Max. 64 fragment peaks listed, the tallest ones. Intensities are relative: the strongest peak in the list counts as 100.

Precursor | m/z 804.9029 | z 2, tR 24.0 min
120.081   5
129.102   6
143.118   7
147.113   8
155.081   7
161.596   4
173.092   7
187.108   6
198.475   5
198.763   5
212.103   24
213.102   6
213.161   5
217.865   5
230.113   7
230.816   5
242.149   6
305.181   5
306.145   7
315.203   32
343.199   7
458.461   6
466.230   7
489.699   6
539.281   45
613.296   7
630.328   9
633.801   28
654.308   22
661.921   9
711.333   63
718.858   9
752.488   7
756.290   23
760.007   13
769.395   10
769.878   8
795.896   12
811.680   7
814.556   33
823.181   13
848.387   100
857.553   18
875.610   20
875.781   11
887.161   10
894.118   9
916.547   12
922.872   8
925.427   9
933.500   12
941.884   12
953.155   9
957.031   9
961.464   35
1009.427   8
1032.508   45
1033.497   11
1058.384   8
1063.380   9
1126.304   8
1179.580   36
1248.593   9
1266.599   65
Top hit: ATGISFAIHGN(deam)FSGTK (confident)
Chemical formula: C72H109N19O23; Precursor mass error: -1.9 ppm; Share of listed intensity explained: 62%; Bond coverage: 13 of 15; Protein match: Splicing factor 3B subunit 3 (SF3B3, Q15393); Residues: 11-26
Peak labels:
m/z 848.387: y8
m/z 1266.599: y12
m/z 711.333: y7
m/z 1032.508: y10
m/z 539.281: y5
m/z 1179.580: y11
m/z 961.464: y9
m/z 315.203: a4
m/z 633.801: y12++
m/z 212.103: b3-H2O
m/z 654.308: y6
m/z 795.896: prec-H2O++
m/z 769.395: y15++
m/z 718.858: y14++
m/z 630.328: b7-H2O
m/z 1248.593: y12-H2O
m/z 147.113: y1
m/z 343.199: b4
m/z 306.145: SFA internal
m/z 173.092: b2
m/z 230.113: b3
m/z 155.081: b2-H2O
m/z 129.102: y1-H2O
m/z 305.181: y3
m/z 120.081: Imm-F

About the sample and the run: Source species: Homo sapiens. Sample conditions: run type: fraction series; strain: HEK293; material: cells; fraction: 20. The peptides result from digestion with trypsin. Which fragmentation method? HCD.